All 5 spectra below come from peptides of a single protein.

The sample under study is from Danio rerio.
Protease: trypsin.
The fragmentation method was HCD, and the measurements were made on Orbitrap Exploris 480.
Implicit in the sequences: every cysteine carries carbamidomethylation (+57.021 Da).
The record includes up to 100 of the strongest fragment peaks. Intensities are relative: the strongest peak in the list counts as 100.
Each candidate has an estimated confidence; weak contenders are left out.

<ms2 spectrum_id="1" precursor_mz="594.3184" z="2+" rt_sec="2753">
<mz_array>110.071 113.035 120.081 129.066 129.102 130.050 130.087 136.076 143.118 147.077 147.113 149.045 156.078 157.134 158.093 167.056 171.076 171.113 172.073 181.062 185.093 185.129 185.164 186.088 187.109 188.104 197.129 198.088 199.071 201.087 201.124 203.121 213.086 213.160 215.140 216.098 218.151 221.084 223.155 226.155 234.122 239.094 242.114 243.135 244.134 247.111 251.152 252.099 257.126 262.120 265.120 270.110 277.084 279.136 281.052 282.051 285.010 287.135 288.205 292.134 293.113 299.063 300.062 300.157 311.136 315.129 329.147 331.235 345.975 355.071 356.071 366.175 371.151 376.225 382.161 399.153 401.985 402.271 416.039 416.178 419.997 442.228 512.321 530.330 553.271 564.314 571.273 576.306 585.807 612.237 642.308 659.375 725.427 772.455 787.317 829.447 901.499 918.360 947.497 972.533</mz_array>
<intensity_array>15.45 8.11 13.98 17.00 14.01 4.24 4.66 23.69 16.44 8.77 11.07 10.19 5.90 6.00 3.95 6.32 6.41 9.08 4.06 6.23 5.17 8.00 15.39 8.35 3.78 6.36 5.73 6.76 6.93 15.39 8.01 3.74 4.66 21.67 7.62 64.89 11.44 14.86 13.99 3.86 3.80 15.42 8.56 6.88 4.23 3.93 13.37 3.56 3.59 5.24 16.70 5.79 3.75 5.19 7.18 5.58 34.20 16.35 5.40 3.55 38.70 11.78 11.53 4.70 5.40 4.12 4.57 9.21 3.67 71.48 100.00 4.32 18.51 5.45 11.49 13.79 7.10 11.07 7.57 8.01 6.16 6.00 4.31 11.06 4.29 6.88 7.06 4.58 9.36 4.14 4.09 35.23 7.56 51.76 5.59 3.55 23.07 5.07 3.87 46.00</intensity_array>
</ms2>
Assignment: TNAEIEQALAK (almost certain, 99%)
Marked peaks: 129.102 y1-H2O, 130.087 y1-NH3, 147.113 y1, 188.104 a2, 198.088 b2-H2O, 199.071 b2-NH3, 201.124 y2-NH3, 216.098 b2, 218.151 y2, 270.110 b3-NH3, 287.135 b3, 311.136 int EQA-H2O, 315.129 int NAE, 329.147 int EQA, 331.235 y3, 399.153 b4-NH3, 402.271 y4, 416.178 b4, 442.228 int IEQA, 530.330 y5, 585.807 precursor-NH3++, 659.375 y6, 772.455 y7, 901.499 y8, 972.533 y9

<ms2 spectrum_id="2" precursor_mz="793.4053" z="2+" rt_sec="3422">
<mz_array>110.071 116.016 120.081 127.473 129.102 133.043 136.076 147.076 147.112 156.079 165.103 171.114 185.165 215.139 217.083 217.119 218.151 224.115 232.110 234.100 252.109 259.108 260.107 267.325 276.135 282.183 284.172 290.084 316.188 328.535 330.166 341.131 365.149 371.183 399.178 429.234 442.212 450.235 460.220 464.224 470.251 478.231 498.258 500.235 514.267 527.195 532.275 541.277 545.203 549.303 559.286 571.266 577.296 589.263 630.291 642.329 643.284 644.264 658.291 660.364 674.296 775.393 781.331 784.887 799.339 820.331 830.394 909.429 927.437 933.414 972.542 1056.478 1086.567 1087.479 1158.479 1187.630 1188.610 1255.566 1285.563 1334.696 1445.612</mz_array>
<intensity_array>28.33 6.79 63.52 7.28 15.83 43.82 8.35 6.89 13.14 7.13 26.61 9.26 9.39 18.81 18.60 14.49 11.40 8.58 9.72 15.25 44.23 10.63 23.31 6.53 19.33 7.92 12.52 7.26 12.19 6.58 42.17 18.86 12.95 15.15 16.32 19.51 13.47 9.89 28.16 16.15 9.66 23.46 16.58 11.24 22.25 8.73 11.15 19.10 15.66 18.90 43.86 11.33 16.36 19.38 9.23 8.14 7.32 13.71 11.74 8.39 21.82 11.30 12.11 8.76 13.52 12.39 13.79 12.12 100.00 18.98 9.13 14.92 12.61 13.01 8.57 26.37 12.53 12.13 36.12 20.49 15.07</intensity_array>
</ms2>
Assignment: GGHFTNAEIEQALAK (almost certain, 99%)
Marked peaks: 110.071 imm. H, 120.081 imm. F, 129.102 y1-H2O, 147.112 y1, 218.151 y2, 224.115 a3, 234.100 b3-H2O, 252.109 b3, 371.183 a4, 399.178 b4, 464.224 b9++, 500.235 b5, 784.887 precursor-NH3++, 909.429 b9-H2O, 927.437 b9, 972.542 y9, 1056.478 b10, 1086.567 y10, 1187.630 y11, 1255.566 b12, 1334.696 y12

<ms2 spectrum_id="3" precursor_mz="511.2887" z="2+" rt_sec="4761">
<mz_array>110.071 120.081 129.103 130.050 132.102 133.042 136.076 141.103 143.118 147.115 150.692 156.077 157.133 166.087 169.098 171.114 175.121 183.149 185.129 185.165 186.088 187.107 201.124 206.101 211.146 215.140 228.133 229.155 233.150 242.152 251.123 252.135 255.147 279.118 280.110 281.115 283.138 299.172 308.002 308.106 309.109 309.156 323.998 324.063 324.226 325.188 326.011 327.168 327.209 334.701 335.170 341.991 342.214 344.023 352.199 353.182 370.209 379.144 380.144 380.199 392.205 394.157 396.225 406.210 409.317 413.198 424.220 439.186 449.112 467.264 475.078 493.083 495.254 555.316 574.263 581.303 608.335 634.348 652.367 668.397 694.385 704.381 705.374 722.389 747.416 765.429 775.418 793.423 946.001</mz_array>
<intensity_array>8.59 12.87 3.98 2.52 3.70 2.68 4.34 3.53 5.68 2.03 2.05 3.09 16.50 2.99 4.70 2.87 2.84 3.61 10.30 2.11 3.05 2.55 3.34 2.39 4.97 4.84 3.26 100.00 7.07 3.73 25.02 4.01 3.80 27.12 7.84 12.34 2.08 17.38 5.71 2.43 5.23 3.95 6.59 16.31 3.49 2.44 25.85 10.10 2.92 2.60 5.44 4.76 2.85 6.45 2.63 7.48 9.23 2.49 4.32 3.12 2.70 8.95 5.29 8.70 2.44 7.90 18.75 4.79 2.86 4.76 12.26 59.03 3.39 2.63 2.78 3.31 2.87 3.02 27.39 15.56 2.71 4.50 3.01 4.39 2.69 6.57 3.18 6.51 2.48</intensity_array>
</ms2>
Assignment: ALNAPPGTAPI (almost certain, 99%)
Marked peaks: 132.102 y1, 157.133 a2, 185.129 b2, 211.146 y2-H2O, 229.155 y2, 252.135 int PPG, 299.172 b3, 327.168 int PGTA, 342.214 a4, 352.199 b4-H2O, 353.182 b4-NH3, 370.209 b4, 396.225 int LNAP, 424.220 int PPGTA, 467.264 b5, 555.316 y6, 652.367 y7, 704.381 b8-H2O, 722.389 b8, 765.429 a9, 775.418 b9-H2O, 793.423 b9

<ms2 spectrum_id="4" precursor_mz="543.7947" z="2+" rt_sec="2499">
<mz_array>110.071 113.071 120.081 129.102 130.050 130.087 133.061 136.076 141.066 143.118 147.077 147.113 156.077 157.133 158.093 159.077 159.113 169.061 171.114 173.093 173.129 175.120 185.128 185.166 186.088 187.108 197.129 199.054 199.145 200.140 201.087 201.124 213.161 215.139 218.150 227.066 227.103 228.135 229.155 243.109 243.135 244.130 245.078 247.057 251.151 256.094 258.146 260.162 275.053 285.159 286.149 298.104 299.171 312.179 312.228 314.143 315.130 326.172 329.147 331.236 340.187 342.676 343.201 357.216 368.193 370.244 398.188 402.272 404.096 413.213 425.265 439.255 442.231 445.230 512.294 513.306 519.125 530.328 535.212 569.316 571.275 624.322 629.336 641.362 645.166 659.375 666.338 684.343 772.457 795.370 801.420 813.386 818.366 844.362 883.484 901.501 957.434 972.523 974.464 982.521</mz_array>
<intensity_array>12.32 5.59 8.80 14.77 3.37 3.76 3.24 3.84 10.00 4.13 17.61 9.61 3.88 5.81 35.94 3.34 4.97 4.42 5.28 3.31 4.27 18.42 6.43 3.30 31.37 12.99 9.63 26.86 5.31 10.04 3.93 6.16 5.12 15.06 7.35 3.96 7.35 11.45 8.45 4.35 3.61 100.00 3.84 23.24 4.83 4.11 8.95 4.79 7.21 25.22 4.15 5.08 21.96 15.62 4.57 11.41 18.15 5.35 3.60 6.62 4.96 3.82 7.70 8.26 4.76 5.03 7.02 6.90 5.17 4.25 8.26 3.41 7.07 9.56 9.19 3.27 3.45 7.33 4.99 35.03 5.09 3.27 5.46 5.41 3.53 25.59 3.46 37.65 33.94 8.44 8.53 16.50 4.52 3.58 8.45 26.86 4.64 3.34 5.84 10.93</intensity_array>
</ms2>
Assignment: NAEIEQALAK (almost certain, 99%)
Marked peaks: 129.102 y1-H2O, 130.087 y1-NH3, 147.113 y1, 158.093 a2, 169.061 b2-NH3, 186.088 b2, 200.140 y2-H2O, 201.124 y2-NH3, 218.150 y2, 298.104 b3-NH3, 315.130 b3, 329.147 int EQA, 331.236 y3, 402.272 y4, 442.231 int IEQA, 513.306 y5-NH3, 530.328 y5, 641.362 y6-H2O, 659.375 y6, 772.457 y7, 883.484 y8-H2O, 901.501 y8

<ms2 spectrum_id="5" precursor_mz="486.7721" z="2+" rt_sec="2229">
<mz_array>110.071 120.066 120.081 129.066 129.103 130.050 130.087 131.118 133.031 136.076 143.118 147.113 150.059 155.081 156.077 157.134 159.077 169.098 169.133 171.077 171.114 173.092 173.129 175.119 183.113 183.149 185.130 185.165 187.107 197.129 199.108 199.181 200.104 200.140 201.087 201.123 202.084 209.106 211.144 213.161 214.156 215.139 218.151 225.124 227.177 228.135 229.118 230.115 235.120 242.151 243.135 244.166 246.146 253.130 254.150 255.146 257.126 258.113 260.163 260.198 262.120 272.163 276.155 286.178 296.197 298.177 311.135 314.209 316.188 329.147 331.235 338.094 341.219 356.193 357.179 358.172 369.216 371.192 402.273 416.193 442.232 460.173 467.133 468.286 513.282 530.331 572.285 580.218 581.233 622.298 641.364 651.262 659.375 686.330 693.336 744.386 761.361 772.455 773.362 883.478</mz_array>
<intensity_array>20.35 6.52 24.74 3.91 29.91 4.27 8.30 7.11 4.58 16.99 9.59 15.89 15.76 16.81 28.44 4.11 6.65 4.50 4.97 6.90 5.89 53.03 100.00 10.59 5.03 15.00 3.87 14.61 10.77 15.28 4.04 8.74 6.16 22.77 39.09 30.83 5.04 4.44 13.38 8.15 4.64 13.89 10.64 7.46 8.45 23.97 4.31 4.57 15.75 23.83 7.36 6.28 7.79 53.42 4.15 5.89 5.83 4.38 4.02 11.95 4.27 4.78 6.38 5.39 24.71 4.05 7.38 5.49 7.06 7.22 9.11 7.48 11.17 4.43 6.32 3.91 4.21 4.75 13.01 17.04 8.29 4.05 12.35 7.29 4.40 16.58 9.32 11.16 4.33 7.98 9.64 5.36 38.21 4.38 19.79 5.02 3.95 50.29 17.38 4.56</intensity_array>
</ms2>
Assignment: AEIEQALAK (almost certain, 99%)
Marked peaks: 129.103 y1-H2O, 130.087 y1-NH3, 147.113 y1, 173.092 a2, 200.140 y2-H2O, 201.087 b2, 201.123 y2-NH3, 218.151 y2, 286.178 a3, 311.135 int EQA-H2O, 314.209 y3-NH3, 329.147 int EQA, 331.235 y3, 371.192 int IEQ, 402.273 y4, 442.232 int IEQA, 530.331 y5, 641.364 y6-H2O, 659.375 y6, 772.455 y7

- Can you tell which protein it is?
  Alanine--glyoxylate aminotransferase (agxtb, Q6PHK4).

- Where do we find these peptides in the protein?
  GGHFTNAEIEQALAK (161-175), TNAEIEQALAK (165-175), NAEIEQALAK (166-175), AEIEQALAK (167-175), ALNAPPGTAPI (240-250).

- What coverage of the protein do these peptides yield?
  The peptides include 26 of the 423 residues of the protein (6%).